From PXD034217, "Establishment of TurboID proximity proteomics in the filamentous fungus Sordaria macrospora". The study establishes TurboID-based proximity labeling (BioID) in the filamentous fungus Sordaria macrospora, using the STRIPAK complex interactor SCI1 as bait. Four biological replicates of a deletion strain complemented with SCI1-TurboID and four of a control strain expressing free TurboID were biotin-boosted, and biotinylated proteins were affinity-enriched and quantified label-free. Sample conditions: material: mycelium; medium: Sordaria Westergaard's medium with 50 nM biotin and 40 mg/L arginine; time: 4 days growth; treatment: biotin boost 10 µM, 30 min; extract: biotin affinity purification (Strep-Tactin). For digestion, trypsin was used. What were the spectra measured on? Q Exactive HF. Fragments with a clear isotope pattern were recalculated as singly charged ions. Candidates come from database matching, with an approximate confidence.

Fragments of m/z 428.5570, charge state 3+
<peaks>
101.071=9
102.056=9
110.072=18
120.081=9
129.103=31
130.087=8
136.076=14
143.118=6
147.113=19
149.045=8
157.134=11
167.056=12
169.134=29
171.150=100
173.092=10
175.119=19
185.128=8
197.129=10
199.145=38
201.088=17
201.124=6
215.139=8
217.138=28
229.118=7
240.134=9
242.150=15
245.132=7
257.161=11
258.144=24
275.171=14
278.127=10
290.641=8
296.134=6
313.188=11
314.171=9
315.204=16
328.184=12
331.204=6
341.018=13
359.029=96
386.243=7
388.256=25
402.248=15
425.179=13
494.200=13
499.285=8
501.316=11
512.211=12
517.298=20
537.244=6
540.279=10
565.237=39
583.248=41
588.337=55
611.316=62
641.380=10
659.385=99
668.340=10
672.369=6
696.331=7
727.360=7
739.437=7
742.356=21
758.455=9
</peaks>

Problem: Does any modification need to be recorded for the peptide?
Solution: None to report.

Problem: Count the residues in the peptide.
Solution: Its length is 12 residues.

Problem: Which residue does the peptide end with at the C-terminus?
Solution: Lysine, i.e. K.

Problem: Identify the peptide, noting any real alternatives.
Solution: ASHESAIAELQK (prob. 99%)

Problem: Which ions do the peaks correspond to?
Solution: 147.113: y_1, 275.171: y_2, 388.256: y_3, 517.298: y_4, 588.337: y_5, 296.134: b_3, 425.179: b_4, 512.211: b_5, 583.248: b_6, 696.331: b_7, 129.103: y_1-18, 130.087: y_1-17, 257.161: y_2-18, 258.144: y_2-17, 499.285: y_4-18, 278.127: b_3-18, 494.200: b_5-18, 565.237: b_6-18, 668.340: a_7, 314.171: internal IAE, 101.071: imm(Q), 102.056: imm(E), 110.072: imm(H)

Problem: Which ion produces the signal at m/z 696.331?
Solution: The ion at m/z 696.331 is b_7, corresponding to the first 7 residues (ASHESAI), charge 1+.

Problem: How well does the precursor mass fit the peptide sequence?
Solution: The mass error is -2.0 ppm, as the calculated m/z is 428.5579.

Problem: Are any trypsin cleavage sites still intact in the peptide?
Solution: No site was missed.

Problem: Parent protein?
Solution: Uncharacterized protein (SMACR_03465, A0A8S8ZXP4), residues 488 to 499.